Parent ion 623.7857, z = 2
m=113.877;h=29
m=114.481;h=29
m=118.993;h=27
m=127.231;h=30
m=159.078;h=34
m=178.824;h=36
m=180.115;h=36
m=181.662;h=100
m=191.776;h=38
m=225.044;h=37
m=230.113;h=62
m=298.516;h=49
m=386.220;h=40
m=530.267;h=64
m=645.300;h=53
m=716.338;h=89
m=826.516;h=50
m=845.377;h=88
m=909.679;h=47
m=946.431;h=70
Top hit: TGAATEADGSPNR (prob. 99%)
Modified residues: none; Error: -1.4 ppm; Explained intensity: 50%; Bond coverage: 8 of 12; Protein's organism: Mycobacterium tuberculosis; Specificity: one end was not made by the enzyme; Residues the ladder does not order: T1-G2, G9-S10, P11-R13
Assignments: 386.220 = y3 | 530.267 = y5 | 645.300 = y6 | 716.338 = y7 | 845.377 = y8 | 946.431 = y9 | 159.078 = b2 | 230.113 = b3

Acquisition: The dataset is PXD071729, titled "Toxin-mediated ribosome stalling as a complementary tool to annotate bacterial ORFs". The origin of the sample is Mycobacterium tuberculosis H37Rv. The peptides result from digestion with trypsin. Instrument | Orbitrap Eclipse.